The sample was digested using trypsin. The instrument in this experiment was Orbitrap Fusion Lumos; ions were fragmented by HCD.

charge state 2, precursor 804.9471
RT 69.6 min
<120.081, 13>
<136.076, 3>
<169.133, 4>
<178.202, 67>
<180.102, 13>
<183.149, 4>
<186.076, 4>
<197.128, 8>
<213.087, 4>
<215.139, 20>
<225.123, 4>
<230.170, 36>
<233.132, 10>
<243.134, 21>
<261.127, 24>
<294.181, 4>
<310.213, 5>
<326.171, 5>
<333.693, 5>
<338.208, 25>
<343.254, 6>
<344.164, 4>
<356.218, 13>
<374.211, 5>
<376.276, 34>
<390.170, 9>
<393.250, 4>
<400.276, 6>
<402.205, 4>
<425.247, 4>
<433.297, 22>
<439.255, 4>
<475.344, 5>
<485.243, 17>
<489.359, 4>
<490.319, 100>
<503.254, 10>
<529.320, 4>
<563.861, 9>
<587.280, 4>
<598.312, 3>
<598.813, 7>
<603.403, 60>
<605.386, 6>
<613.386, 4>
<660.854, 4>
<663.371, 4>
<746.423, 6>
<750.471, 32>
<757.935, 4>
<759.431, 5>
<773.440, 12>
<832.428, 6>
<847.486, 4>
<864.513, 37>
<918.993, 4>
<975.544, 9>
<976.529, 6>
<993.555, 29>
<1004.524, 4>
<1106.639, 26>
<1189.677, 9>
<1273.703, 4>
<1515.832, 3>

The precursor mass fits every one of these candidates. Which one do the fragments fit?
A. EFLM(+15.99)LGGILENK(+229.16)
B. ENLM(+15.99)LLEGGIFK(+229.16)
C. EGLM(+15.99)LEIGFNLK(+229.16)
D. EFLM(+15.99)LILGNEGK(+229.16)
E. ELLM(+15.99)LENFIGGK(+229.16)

E. b and y ions with a match: 2 for A, 2 for B, 4 for C, 2 for D and 11 for E.

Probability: 99%
Ions assigned:
ion	m/z
immonium F	120.081
a2	215.139
b2-H2O	225.123
tag ion	230.170
internal LM(+15.99)-CO	233.132
b2	243.134
internal LM(+15.99)	261.127
b3-H2O	338.208
b3	356.218
internal LLM(+15.99)	374.211
y1	376.276
internal M(+15.99)LE	390.170
y2	433.297
b4-CH4SO	439.255
b4-H2O	485.243
y3	490.319
b4	503.254
y4	603.403
y5	750.471
y6-NH3	847.486
y6	864.513
y7-H2O	975.544
y7-NH3	976.529
y7	993.555
y8	1106.639
y9-CH4SO	1189.677